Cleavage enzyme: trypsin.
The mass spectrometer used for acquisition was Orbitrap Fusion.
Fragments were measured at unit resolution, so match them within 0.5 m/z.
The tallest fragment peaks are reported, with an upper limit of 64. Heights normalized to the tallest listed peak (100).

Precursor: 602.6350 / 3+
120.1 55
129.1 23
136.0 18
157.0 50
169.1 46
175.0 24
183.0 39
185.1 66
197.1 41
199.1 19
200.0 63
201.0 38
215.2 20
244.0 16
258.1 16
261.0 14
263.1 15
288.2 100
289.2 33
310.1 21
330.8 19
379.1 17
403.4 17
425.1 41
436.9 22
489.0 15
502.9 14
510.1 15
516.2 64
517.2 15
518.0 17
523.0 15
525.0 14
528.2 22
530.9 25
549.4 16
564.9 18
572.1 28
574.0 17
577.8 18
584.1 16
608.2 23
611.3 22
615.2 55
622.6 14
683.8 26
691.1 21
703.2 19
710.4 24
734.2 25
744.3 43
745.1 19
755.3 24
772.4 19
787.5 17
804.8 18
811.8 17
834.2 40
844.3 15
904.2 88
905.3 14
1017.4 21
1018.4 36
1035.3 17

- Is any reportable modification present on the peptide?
  Yes. Present: carbamidomethylation on C9.

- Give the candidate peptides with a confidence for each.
  * AQPVIDFMC(cam)EVLDIR 0.99

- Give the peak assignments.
  - 288.2: y2
- 516.2: y4
- 200.0: b2
- 615.2: y5
- 120.1: immonium F
- 157.0: y1-H2O
- 744.3: y6
- 183.0: b2-NH3
- 175.0: y1
- 755.3: y12++
- 1017.4: y8-H2O
- 745.1: y6 isotope
- 379.1: b4-NH3
- 1035.3: y8
- 517.2: y4 isotope

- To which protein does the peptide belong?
  Protein argonaute-1 (AGO1, Q32KD4, Drosophila melanogaster), residues 336 to 350.